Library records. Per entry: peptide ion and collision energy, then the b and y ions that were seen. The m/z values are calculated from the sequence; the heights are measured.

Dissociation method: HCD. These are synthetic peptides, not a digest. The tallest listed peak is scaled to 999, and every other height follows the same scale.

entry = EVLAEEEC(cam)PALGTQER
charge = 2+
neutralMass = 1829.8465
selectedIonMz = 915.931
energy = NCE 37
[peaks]
175.119   200 (y1);
229.118   519 (b2);
304.162   50 (y2);
342.202   170 (b3);
413.239   70 (b4);
432.220   50 (y3);
436.235   20 (y8++);
516.251   20 (y9++);
533.268   60 (y4);
542.282   20 (b5);
590.289   380 (y5);
703.373   160 (y6);
774.410   90 (y7);
871.463   999 (y8);
1031.494   490 (y9);
1160.536   320 (y10);
1289.579   330 (y11);
1418.622   250 (y12);
1489.659   230 (y13);
1602.743   50 (y14)

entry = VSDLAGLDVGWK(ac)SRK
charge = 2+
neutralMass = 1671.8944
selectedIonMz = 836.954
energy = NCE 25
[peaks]
147.113   90 (y1);
302.135   310 (b3);
390.246   180 (y3);
415.219   80 (b4);
486.256   330 (b5);
543.277   90 (b6);
560.352   180 (y4);
594.330   310 (y10++);
629.849   340 (y11++);
656.361   270 (b7);
686.391   969 (y12++);
743.904   440 (y13++);
771.388   470 (b8);
787.420   430 (y14++);
803.452   649 (y6);
870.457   110 (b9);
902.521   899 (y7);
927.478   70 (b10);
1017.548   719 (y8);
1130.632   190 (y9);
1187.653   999 (y10);
1258.690   539 (y11)

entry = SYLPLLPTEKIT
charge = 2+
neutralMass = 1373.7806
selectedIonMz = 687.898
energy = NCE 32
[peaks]
120.066   10 (y1);
233.150   30 (y2);
251.103   789 (b2);
344.697   20 (y6++);
361.245   90 (y3);
364.187   120 (b3);
401.239   40 (y7++);
461.239   60 (b4);
490.287   40 (y4);
506.308   250 (y9++);
562.850   60 (y10++);
574.324   100 (b5);
591.335   30 (y5);
687.408   90 (b6);
688.388   999 (y6);
801.472   290 (y7);
914.556   70 (y8);
1011.608   819 (y9);
1124.693   60 (y10)